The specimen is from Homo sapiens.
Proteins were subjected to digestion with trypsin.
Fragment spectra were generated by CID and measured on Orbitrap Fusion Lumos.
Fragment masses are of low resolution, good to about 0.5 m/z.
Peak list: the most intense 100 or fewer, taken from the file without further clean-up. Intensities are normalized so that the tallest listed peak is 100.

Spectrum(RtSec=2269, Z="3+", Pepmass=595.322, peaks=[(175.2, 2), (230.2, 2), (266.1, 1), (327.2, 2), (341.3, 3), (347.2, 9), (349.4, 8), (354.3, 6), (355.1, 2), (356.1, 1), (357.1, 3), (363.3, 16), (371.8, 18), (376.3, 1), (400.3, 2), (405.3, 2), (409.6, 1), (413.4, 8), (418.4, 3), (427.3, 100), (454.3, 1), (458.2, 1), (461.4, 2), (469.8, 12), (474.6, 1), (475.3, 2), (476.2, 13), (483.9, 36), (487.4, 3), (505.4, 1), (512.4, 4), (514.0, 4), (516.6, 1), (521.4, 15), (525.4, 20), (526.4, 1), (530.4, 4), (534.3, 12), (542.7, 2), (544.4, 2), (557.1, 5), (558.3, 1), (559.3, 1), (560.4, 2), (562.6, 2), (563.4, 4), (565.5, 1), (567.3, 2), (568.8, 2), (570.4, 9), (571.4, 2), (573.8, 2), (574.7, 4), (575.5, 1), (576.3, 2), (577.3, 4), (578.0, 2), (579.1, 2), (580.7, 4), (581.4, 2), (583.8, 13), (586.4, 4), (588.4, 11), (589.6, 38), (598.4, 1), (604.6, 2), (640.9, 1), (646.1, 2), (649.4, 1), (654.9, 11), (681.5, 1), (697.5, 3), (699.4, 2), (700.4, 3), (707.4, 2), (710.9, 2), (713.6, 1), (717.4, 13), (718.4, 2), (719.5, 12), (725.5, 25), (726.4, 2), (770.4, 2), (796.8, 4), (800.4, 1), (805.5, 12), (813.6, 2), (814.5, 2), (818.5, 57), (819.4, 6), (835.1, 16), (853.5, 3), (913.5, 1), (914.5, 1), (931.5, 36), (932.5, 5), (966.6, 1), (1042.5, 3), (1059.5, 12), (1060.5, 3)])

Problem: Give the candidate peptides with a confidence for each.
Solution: (+229.16)-AVSTHQITQLEGDR, 99%

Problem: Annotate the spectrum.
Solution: 347.2 is y3; 363.3 is b5++; 427.3 is b6++; 476.2 is y4; 483.9 is b7++; 487.4 is b3; 521.4 is y9-H2O++; 525.4 is b8-H2O++; 530.4 is y9++; 534.3 is b8++; 560.4 is a4; 570.4 is b4-H2O; 571.4 is b4-H2O iso1; 588.4 is b4; 654.9 is b10++; 697.5 is a5; 699.4 is y6-H2O; 700.4 is y6-NH3; 707.4 is b5-H2O; 717.4 is y6; 718.4 is y6 iso1; 719.5 is b11++; 725.5 is b5; 726.4 is b5 iso1; 805.5 is b13++; 818.5 is y7; 819.4 is y7 iso1; 853.5 is b6; 931.5 is y8; 932.5 is y8 iso1; 1042.5 is y9-NH3; 1059.5 is y9; 1060.5 is y9 iso1

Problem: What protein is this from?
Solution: Syntaxin-8 (STX8, Q9UNK0), residues 65 to 78.

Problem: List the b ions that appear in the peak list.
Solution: b3, b4, b5, b6, b7, b8, b10, b11 and b13.